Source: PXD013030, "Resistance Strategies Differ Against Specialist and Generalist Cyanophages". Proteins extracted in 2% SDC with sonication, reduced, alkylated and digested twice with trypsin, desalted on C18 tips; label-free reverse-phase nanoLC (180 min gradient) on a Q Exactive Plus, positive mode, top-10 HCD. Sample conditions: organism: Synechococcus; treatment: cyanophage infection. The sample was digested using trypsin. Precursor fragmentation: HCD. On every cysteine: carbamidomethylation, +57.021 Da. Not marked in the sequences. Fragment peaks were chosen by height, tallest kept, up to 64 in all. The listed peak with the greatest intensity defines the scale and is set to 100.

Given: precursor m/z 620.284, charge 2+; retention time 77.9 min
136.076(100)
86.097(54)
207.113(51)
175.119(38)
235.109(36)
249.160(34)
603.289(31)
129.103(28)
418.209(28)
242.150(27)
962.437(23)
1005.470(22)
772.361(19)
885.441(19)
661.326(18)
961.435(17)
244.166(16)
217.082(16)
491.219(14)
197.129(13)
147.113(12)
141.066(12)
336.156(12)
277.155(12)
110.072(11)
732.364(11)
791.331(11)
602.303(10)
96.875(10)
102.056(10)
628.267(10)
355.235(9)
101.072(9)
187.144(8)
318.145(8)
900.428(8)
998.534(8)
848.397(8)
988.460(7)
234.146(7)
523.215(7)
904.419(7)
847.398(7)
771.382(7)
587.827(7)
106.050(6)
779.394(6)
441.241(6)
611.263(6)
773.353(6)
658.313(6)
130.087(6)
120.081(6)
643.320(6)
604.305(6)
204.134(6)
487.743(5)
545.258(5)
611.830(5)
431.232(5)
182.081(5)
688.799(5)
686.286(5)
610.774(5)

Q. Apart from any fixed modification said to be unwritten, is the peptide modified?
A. No, there is none to report.

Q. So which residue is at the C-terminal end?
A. That is serine (S).

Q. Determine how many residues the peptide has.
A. Length: 10 residues.

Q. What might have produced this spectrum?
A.
* YATLYHQQES (near certain)

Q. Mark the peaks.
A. 106.050 = y1+; 491.219 = y4+; 628.267 = y5+; 791.331 = y6+; 904.419 = y7+; 235.109 = b2+; 336.156 = b3+; 1005.470 = b8+; 217.082 = y2-H2O+; 318.145 = b3-H2O+; 431.232 = b4-H2O+; 988.460 = b8-NH3+; 207.113 = a2+; 86.097 = immonium L/I; 101.072 = immonium Q; 102.056 = immonium E; 110.072 = immonium H; 136.076 = immonium Y
Probably co-isolated: LYNDAGISNDR, charge 2, m/z 619.30; its peaks: 175.119 = y1+; 277.155 = b2+; 604.305 = y5+; 661.326 = y6+; 732.364 = y7+; 847.398 = y8+; 961.435 = y9+